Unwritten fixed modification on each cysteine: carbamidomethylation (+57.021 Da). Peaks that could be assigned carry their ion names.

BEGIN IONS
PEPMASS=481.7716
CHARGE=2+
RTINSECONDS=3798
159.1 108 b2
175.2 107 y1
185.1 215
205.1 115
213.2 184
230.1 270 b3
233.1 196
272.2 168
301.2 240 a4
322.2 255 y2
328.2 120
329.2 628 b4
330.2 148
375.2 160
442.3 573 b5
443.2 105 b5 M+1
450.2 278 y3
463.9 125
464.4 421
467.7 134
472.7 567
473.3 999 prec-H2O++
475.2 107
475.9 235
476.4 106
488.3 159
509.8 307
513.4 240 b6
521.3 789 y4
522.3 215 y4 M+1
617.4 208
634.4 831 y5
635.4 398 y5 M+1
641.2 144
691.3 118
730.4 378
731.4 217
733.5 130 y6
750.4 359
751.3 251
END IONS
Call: SAAVLAQFR
Certainty: 99%
Also possible: none close
Modified residues: none | Chemical formula: C43H71N13O12 | Theoretical neutral mass: 961.5345 Da | Precursor mass error: -6.1 ppm | Cleavages seen: 7 of 8 | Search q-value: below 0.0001 | Species: Prymnesium parvum | Order not fixed by the main ion series: S1-A2

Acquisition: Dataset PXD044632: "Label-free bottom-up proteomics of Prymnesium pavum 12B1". The sample was taken from Prymnesium parvum. The sample: strain: 12B1; material: lyophilized cell pellet; extract: tryptic peptides (urea/SDS lysate). The peptides result from digestion with trypsin. Instrument used: Orbitrap Fusion. Fragmentation used: CID. Low-resolution MS/MS; allow 0.5 m/z on fragment masses.